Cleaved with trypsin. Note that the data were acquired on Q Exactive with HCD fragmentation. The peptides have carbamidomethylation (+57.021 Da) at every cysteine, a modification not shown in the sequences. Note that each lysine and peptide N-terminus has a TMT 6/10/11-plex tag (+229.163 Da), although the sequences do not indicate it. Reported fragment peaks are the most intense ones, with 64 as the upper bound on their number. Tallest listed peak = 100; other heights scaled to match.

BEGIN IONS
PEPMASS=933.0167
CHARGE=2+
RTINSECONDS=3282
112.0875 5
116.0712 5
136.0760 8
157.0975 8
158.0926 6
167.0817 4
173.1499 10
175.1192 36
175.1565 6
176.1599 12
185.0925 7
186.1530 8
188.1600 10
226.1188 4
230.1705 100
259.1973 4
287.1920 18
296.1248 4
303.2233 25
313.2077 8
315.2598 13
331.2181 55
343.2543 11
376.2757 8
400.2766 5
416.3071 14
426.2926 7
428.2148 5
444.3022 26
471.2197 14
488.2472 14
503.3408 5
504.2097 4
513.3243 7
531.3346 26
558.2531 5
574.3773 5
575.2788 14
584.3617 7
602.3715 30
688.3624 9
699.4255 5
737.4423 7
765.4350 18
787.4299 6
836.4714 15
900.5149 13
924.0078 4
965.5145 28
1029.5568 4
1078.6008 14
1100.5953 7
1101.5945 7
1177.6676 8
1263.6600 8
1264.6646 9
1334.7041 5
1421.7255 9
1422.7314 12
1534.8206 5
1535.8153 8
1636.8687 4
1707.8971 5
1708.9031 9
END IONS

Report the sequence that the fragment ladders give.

Precursor: m/z 933.0167; charge: 2+; neutral mass: 1864.019 Da.

y ions: C-terminus first, starting mass water plus a proton (19.018):
y1 175.1192: +156.1014 = R
y? 488.2472: +313.1280 = residues not identified by this step
y? 575.2788: +87.0316 = S
y? 688.3624: +113.0836 = L/I
y? 787.4299: +99.0675 = V
y? 900.5149: +113.0850 = L/I
y? 1029.5568: +129.0419 = E
y? 1100.5953: +71.0385 = A
y? 1263.6600: +163.0647 = Y
y? 1334.7041: +71.0441 = A
y? 1421.7255: +87.0214 = S
y? 1534.8206: +113.0951 = L/I
Subtracting the last y ion from MH+: 330.21 = T with the terminal +229.16

b series, read from the N-terminus, starting from a proton (1.007):
b1 331.2181: +330.2108 = T with the terminal +229.16
b2 444.3022: +113.0841 = L/I
b3 531.3346: +87.0324 = S
b4 602.3715: +71.0369 = A
b5 765.4350: +163.0635 = Y
b6 836.4714: +71.0364 = A
b7 965.5145: +129.0431 = E
b8 1078.6008: +113.0863 = L/I
b9 1177.6676: +99.0668 = V

Sequence with mass gaps: TLSAYAELVLS(313.1280 Da)R. Each L may be isoleucine.

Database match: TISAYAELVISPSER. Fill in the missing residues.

313.1280: PSE, 313.127 by calculation
Peptide mass: 1864.014 Da (calculated).

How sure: near certain
Fragment assignments:
ion	m/z
y1 +R	175.1192
y4 +PSE	488.2472
y5 +S	575.2788
y6 +I	688.3624
y7 +V	787.4299
y8 +L	900.5149
y9 +E	1029.5568
y10 +A	1100.5953
y11 +Y	1263.6600
y12 +A	1334.7041
y13 +S	1421.7255
y14 +I	1534.8206
b1 +T	331.2181
b2 +I	444.3022
b3 +S	531.3346
b4 +A	602.3715
b5 +Y	765.4350
b6 +A	836.4714
b7 +E	965.5145
b8 +L	1078.6008
b9 +V	1177.6676
y1-NH3	158.0926
y4-NH3	471.2197
y5-NH3	558.2531
b2-H2O	426.2926
b3-H2O	513.3243
b4-H2O	584.3617
a1	303.2233
a2	416.3071
a3	503.3408
a4	574.3773
a5	737.4423
prec-H2O(2+)	924.0078
int. SP-CO	157.0975
int. SP-H2O	167.0817
int. SP	185.0925
imm. R-NH3	112.0875
imm. Y	136.0760
tag ion	230.1705
y10 M+1	1101.5945
y11 M+1	1264.6646
y13 M+1	1422.7314
y14 M+1	1535.8153